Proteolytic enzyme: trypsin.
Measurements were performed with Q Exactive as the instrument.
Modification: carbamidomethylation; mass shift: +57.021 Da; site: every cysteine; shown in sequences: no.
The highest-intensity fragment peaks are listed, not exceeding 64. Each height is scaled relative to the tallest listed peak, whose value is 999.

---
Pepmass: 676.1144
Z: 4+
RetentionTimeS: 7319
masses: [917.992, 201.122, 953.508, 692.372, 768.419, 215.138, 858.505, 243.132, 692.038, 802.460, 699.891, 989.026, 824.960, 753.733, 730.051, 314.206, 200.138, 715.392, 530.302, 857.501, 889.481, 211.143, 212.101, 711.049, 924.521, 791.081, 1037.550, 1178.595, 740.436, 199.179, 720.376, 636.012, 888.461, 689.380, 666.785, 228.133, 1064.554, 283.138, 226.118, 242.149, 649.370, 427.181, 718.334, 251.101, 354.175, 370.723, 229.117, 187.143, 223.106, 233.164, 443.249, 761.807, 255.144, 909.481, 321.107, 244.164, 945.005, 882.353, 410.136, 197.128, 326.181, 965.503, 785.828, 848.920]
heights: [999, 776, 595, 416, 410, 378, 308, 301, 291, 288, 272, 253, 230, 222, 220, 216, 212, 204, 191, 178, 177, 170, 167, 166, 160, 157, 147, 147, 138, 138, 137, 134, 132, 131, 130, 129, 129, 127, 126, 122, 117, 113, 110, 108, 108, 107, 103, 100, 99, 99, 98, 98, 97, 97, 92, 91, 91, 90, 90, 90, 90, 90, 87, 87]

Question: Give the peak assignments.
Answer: 201.12 -> b2, 212.10 -> int(GGP), 215.14 -> int(LE-CO), 226.12 -> int(GPA), 243.13 -> int(LE), 283.14 -> int(AGGP), 314.21 -> b3, 370.72 -> y6-NH3(2+), 443.25 -> b4, 636.01 -> y18(3+), 649.37 -> y12(2+), 692.04 -> y20(3+), 692.37 -> y20(3+) isotope, 699.89 -> y13(2+), 711.05 -> y21(3+), 730.05 -> y22(3+), 740.44 -> y6-NH3, 753.73 -> y23(3+), 768.42 -> y14(2+), 824.96 -> y15(2+), 889.48 -> y16(2+), 909.48 -> y17-NH3(2+), 917.99 -> y17(2+), 945.01 -> y18-NH3(2+), 953.51 -> y18(2+), 989.03 -> y19(2+), 1037.55 -> y20(2+)

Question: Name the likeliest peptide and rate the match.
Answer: SLLEAGGPAAGELHTAAQAQALAEIRR
Match confidence: 0.99

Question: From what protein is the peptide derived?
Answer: Tyrosine-protein phosphatase non-receptor type 23 (PTPN23, A0A671VJB7), residues 472 to 498.

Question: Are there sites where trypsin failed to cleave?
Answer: 1 skipped, after R26.

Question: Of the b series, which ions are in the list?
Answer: b2, b3 and b4.

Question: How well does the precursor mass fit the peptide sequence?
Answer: The deviation from the calculated m/z of 676.1150 is -0.8 ppm.